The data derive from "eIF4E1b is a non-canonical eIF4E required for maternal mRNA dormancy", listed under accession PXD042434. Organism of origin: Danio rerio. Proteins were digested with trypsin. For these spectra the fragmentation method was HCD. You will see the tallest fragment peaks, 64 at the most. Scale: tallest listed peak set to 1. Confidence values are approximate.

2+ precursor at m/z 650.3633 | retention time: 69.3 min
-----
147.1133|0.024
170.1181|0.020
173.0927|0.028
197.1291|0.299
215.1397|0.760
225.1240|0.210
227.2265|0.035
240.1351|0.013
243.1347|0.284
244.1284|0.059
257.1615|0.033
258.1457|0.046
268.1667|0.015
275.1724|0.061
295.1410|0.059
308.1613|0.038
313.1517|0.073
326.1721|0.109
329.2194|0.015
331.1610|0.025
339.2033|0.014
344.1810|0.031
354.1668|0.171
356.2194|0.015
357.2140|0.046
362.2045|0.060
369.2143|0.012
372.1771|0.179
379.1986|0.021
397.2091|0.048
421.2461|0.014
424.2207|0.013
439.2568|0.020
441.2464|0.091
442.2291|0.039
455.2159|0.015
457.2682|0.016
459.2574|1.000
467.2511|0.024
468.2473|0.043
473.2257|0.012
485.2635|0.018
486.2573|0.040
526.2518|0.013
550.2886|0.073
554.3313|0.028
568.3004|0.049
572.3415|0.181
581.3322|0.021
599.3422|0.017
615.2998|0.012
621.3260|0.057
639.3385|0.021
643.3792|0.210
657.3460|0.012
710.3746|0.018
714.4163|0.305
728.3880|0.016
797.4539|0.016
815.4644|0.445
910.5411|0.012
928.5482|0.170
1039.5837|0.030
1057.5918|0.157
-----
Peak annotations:
mz,ion
147.1133,y1
275.1724,y2
362.2045,y3
459.2574,y4
572.3415,y5
643.3792,y6
714.4163,y7
815.4644,y8
928.5482,y9
1057.5918,y10
243.1347,b2
372.1771,b3
485.2635,b4
657.3460,b6
728.3880,b7
257.1615,y2-H2O
258.1457,y2-NH3
441.2464,y4-H2O
442.2291,y4-NH3
554.3313,y5-H2O
797.4539,y8-H2O
910.5411,y9-H2O
1039.5837,y10-H2O
225.1240,b2-H2O
354.1668,b3-H2O
467.2511,b4-H2O
568.3004,b5-H2O
639.3385,b6-H2O
710.3746,b7-H2O
215.1397,a2
344.1810,a3
457.2682,a4
173.0927,int TA
244.1284,int TAA
295.1410,int PSQ-H2O
313.1517,int PSQ
356.2194,int IEL
357.2140,int LTAA
369.2143,int ALPS
Likeliest peptide: EIELTAALPSQK
Match probability: 99%
PTMs: none
Formula: C57H98N14O20
Calculated mass: 1298.7082 Da
Mass error: +3.0 ppm
Matched intensity: 83%
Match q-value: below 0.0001